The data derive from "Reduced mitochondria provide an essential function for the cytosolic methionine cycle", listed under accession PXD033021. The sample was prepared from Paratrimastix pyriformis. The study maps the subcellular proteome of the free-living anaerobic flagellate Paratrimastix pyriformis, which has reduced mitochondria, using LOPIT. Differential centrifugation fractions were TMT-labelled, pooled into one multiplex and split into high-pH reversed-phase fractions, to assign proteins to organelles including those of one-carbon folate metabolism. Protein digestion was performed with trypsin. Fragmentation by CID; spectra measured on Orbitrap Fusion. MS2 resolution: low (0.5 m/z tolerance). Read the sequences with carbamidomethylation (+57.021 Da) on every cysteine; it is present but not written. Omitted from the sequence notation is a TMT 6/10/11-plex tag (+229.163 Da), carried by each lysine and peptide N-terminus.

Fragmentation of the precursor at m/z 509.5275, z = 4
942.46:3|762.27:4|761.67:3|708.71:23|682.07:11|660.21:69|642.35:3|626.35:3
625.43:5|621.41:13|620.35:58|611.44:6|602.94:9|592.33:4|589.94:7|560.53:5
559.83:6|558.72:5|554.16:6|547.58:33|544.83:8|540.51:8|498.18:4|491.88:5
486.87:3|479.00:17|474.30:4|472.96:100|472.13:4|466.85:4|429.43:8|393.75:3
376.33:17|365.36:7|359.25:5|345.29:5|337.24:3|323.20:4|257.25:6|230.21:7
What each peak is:
* 376.33 = y(1) +K
* 257.25 = y(2) 2+ +H
* 337.24 = y(3) 2+ +C
* 429.43 = y(5) 2+ +AL
* 479.00 = y(6) 2+ +V
* 547.58 = y(7) 2+ +H
* 611.44 = y(8) 2+ +Q
* 660.21 = y(9) 2+ +P
* 708.71 = y(10) 2+ +P
* 472.96 = y(10) 3+
* 345.29 = b(1) +D
* 620.35 = b(3) +QF
* 942.46 = b(6) +PPQ
* 540.51 = b(7) 2+ +H
* 589.94 = b(8) 2+ +V
* 625.43 = b(9) 2+ +A
* 682.07 = b(10) 2+ +L
* 592.33 = a(3)
* 621.41 = b(3) 13C
ID: DQFPPQHVALCHK
Estimated confidence: secure, 99%
Mods: only the fixed ones; Formula: C86[13C]8H145N23[15N]2O23S; Calculated mass: 2034.0875 Da; Matched intensity: 79%; Protein: Uncharacterized protein (PAPYR_11845, A0ABQ8U5D1); Neutral mass: 2034.081 Da